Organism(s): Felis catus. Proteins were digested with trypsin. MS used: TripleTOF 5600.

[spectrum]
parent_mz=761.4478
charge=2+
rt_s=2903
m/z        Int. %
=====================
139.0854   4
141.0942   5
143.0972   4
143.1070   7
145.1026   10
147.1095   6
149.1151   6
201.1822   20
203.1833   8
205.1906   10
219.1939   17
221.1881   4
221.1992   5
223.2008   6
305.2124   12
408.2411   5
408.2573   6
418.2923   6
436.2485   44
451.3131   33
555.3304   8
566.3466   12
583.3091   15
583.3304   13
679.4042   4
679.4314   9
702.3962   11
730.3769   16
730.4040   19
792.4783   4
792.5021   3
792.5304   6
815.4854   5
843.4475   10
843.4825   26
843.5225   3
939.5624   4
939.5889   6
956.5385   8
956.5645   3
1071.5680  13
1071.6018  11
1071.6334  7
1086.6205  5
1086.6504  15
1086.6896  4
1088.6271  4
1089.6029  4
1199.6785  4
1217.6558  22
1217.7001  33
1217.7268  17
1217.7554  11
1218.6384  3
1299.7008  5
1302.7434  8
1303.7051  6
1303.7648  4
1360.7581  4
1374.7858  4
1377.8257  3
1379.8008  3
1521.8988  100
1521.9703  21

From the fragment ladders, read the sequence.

For precursor m/z 761.4478 and charge 2+: neutral mass 1520.881 Da.

y series, reading in from the C-terminus, initial value water plus a proton (19.018):
y1 451.3131: +432.2953 = K(+304.21)
y2 566.3466: +115.0335 = D
y3 679.4314: +113.0848 = L/I
y4 792.5021: +113.0707 = L/I
y5 939.5889: +147.0868 = F
y6 1086.6504: +147.0615 = F
Spacing between the final y ion and MH+: 435.24 = M with the terminal +304.21

Here is the b series, read from the N-terminus and starting from a proton (1.007):
b1 436.2485: +435.2412 = M with the terminal +304.21
b2 583.3304: +147.0819 = F
b4 843.4825: +260.1521 = a gap, perhaps F + L/I
b5 956.5645: +113.0820 = L/I
b6 1071.6018: +115.0373 = D
Last b -> MH+ - H2O (whole peptide): 432.28 = K(+304.21)

The sequence assigned to this spectrum is (+304.21)-MFFLIDK(+304.21), and its computed mass is 1520.889 Da. The steps do not tell L from I, so the letters chosen there are not shown by the ladders.

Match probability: 0.99
Assigned peaks: 451.3131 (y1), 566.3466 (y2), 679.4314 (y3), 792.5021 (y4), 939.5889 (y5), 1086.6504 (y6), 436.2485 (b1), 583.3304 (b2), 730.3769 (b3), 843.4825 (b4), 956.5645 (b5), 1071.6018 (b6), 408.2573 (a1), 555.3304 (a2), 702.3962 (a3), 815.4854 (a4), 1521.8988 (p), 305.2124 (intact tag)